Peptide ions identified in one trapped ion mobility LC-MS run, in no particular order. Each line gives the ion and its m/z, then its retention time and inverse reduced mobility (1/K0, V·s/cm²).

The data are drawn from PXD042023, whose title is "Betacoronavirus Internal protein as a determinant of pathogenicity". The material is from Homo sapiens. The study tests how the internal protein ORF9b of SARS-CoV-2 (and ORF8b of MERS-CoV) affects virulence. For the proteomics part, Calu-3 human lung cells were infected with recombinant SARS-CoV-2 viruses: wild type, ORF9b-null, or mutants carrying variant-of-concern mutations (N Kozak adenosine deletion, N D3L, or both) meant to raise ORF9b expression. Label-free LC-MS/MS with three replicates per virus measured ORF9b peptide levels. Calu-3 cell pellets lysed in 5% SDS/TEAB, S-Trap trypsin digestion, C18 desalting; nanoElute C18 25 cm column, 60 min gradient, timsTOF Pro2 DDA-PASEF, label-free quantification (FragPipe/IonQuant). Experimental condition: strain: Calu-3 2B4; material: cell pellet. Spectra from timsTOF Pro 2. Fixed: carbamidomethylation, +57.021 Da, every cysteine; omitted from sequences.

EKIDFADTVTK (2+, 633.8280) RT 25.1 min; 1/K0 = 0.916
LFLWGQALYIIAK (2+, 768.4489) RT 54.7 min; 1/K0 = 1.067
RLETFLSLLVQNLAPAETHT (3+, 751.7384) RT 55.2 min; 1/K0 = 0.916
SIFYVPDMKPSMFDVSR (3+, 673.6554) RT 46.6 min; 1/K0 = 0.875
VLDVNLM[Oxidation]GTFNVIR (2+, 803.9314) RT 45.9 min; 1/K0 = 1.068
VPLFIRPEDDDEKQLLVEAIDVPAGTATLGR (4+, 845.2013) RT 49.7 min; 1/K0 = 1.072
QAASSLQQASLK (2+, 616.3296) RT 18.2 min; 1/K0 = 0.897
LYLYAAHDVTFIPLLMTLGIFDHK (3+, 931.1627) RT 57.6 min; 1/K0 = 1.153
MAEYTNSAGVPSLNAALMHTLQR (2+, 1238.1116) RT 43.4 min; 1/K0 = 1.319
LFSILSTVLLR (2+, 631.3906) RT 53.2 min; 1/K0 = 0.944
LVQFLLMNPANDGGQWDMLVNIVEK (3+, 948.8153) RT 57.6 min; 1/K0 = 1.015
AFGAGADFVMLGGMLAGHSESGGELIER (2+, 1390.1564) RT 50.3 min; 1/K0 = 1.543
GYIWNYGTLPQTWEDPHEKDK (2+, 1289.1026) RT 40.9 min; 1/K0 = 1.327
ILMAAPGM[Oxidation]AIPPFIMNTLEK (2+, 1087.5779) RT 52.8 min; 1/K0 = 1.271
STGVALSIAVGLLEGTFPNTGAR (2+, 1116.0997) RT 56.1 min; 1/K0 = 1.376
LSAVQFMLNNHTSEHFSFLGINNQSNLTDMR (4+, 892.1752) RT 47.7 min; 1/K0 = 1.040
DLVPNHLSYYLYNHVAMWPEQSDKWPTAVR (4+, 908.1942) RT 47.9 min; 1/K0 = 1.030
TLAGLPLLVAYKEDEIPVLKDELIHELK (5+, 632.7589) RT 51.6 min; 1/K0 = 0.932
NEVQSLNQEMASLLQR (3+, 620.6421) RT 47.1 min; 1/K0 = 0.870
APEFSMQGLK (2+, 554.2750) RT 32.3 min; 1/K0 = 0.880
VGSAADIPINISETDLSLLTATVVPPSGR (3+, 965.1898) RT 55.9 min; 1/K0 = 1.169
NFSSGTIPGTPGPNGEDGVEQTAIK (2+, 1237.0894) RT 36.3 min; 1/K0 = 1.256
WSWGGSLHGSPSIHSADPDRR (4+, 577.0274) RT 27.8 min; 1/K0 = 0.860
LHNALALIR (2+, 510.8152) RT 26.6 min; 1/K0 = 0.853
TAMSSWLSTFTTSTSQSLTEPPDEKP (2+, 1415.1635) RT 50.4 min; 1/K0 = 1.383
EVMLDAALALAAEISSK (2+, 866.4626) RT 56.2 min; 1/K0 = 1.199
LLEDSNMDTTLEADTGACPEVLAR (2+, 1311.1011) RT 43.2 min; 1/K0 = 1.384
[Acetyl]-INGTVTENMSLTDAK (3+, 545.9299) RT 35.4 min; 1/K0 = 0.788
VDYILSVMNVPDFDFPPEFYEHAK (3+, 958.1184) RT 54.1 min; 1/K0 = 1.024
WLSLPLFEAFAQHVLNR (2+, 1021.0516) RT 56.6 min; 1/K0 = 1.290
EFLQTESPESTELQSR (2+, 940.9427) RT 32.6 min; 1/K0 = 1.124
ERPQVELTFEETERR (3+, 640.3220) RT 26.2 min; 1/K0 = 0.905